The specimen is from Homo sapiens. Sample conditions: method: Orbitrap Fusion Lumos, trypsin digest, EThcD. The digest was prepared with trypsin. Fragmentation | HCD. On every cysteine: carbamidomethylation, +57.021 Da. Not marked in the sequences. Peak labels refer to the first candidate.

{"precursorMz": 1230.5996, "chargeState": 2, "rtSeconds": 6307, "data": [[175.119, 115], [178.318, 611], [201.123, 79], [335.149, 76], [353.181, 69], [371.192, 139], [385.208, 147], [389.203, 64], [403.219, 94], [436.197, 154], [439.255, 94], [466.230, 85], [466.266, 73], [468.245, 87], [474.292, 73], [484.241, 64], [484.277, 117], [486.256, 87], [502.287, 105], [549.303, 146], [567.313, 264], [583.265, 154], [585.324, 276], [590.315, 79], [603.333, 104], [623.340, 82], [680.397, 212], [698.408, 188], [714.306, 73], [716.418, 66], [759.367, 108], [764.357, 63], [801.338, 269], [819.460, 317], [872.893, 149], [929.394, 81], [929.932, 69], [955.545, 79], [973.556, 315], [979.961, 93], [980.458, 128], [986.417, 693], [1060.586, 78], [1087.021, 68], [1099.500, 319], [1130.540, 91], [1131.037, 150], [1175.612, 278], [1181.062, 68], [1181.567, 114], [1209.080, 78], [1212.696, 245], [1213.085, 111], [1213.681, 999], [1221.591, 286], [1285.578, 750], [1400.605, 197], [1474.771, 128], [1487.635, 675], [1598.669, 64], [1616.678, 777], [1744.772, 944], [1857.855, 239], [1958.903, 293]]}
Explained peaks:
y_1: 175.12
b_2: 201.12
y_2: 335.15
b_4-H2O: 371.19
b_4: 389.20
int(TSTL): 403.22
y_3: 436.20
a_5: 474.29
b_5-H2O: 484.28
b_5: 502.29
y_4: 583.27
b_6-H2O: 585.32
b_6: 603.33
b_7-H2O: 698.41
y_5: 714.31
b_7: 716.42
y_6: 801.34
y_14^2: 872.89
y_7: 929.39
b_9-H2O: 955.55
b_9: 973.56
y_16^2: 979.96
y_16^2 iso1: 980.46
y_8: 986.42
b_10: 1060.59
y_18^2: 1087.02
y_9: 1099.50
y_19^2: 1130.54
y_19^2 iso1: 1131.04
b_11: 1175.61
y_20^2: 1181.06
y_20^2 iso1: 1181.57
prec-H2O^2: 1221.59
y_10: 1285.58
y_11: 1400.61
b_13: 1474.77
y_12: 1487.64
y_13-H2O: 1598.67
y_13: 1616.68
y_14: 1744.77
y_15: 1857.86
y_16: 1958.90
Proposed peptides:
* VTSTLTIKESDWLGQSMFTCR [0.99]
Mods: only the fixed ones; Elemental formula: C106H170N28O35S2; Calculated mass: 2459.1825 Da; Error: +0.9 ppm; Matched intensity: 69%; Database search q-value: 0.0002; Protein: Immunoglobulin heavy constant mu (IGHM, P01871); Location: 178-198; Taxon: Homo sapiens; Observed mass: 2459.185 Da; Order not shown by the fragments: none